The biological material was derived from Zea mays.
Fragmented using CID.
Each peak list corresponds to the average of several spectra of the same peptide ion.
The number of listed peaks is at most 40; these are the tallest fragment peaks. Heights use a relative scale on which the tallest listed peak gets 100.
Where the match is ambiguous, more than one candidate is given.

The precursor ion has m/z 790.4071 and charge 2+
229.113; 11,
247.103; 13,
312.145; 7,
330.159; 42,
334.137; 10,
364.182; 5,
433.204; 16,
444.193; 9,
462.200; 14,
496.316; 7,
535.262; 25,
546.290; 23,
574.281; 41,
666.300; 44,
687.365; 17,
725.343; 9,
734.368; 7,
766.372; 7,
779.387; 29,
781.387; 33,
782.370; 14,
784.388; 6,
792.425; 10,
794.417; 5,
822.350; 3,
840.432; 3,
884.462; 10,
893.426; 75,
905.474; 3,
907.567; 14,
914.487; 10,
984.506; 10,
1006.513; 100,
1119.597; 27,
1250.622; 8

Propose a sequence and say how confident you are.
1) IDTMILNLMSETAK	very strong, 99%

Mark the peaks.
{"b2": 229.11, "b3-H2O": 312.15, "b3": 330.16, "y5": 535.26, "a5": 546.29, "b5": 574.28, "y6": 666.30, "b6": 687.37, "y13-NH3²⁺": 725.34, "y7": 779.39, "prec-H2O²⁺": 781.39, "b7-NH3": 784.39, "y8": 893.43, "b8": 914.49, "y9": 1006.51, "y10": 1119.60, "y11": 1250.62}

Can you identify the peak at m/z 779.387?
You are looking at y7 at m/z 779.387, which corresponds to the last 7 residues (LMSETAK), charge 1+.